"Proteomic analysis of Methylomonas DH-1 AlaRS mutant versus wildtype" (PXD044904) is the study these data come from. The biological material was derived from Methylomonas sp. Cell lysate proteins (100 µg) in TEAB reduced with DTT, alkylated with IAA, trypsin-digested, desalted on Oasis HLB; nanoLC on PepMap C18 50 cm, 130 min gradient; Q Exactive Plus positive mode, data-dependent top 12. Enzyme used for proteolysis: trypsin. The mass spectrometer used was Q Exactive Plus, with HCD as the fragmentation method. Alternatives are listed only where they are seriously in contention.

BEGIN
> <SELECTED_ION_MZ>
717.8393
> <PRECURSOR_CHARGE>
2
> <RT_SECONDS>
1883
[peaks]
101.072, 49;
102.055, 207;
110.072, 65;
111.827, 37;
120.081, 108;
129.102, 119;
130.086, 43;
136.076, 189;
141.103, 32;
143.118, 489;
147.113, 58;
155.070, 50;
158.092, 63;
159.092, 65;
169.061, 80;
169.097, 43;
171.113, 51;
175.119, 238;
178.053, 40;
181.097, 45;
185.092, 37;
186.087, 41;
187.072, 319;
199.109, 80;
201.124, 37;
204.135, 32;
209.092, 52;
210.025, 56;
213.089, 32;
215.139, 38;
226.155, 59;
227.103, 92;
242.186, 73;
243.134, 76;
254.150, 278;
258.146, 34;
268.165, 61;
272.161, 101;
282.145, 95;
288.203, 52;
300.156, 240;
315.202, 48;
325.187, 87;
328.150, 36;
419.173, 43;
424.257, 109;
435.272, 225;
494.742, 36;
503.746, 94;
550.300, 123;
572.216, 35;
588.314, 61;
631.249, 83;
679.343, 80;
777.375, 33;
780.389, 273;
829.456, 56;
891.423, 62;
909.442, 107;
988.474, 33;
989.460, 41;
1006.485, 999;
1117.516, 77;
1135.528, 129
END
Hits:
1) EGIEPETEDFLR (99%)
Mods: none
Precursor mass error: -2.4 ppm
Share of listed intensity explained: 68%
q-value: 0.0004
Protein match: Fructose-1,6-bisphosphatase class 1 (fbp, A0A177NAV6)
Residues whose order the peaks leave open: E1-G2, P5-E6
Interpreted peaks:
102.055	a1+
120.081	immonium F
143.118	internal GI-CO
158.092	y1-NH3+
169.061	b2-H2O+
171.113	internal GI
175.119	y1+
187.072	b2+
199.109	internal EP-CO
209.092	internal EP-H2O
215.139	internal IE-CO
227.103	internal EP
243.134	internal IE
272.161	a3+
282.145	b3-H2O+
288.203	y2+
300.156	b3+
328.150	internal PET
435.272	y3+
494.742	y8-H2O++
503.746	y8++
550.300	y4+
572.216	internal PETED
679.343	y5+
780.389	y6+
891.423	y7-H2O+
988.474	y8-H2O+
989.460	y8-NH3+
1006.485	y8+
1117.516	y9-H2O+
1135.528	y9+